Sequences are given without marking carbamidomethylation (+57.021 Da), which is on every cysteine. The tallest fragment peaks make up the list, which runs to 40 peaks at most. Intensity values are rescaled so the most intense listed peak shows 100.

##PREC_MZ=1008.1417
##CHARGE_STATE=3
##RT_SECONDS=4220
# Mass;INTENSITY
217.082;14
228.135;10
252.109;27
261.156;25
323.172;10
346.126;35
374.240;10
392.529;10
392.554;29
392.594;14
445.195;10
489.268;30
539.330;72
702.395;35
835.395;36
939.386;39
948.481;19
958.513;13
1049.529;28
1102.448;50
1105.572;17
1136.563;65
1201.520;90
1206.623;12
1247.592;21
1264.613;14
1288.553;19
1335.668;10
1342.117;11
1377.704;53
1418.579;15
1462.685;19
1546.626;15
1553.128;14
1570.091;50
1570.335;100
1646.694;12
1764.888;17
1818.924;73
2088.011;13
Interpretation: KFCTESGEYVSEEVLQSTLNTMDINK (firm, 99%)
PTMs: only the fixed ones
Elemental formula: C128H204N32O48S2
Error: +2.8 ppm
Intensity explained: 50%
Bond coverage: 14 of 25
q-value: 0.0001
Neutral mass: 3021.403 Da
Residues the ladder does not order: K1-E8, N20-M22, N25-K26
Peak identities: 217.082 [int. ES]; 228.135 [int. LN]; 261.156 [y2]; 346.126 [int. SEE]; 374.240 [y3]; 445.195 [int. VSEE]; 489.268 [y4]; 835.395 [y7]; 939.386 [b8]; 948.481 [y8]; 1049.529 [y9]; 1102.448 [b9]; 1136.563 [y10]; 1201.520 [b10]; 1247.592 [y11-NH3]; 1264.613 [y11]; 1288.553 [b11]; 1377.704 [y12]; 1546.626 [b13]

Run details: Organism: Schistosoma mansoni. Sample conditions: material: esophageal fragment; time: adult, 45 days after mouse infection. Protease: trypsin.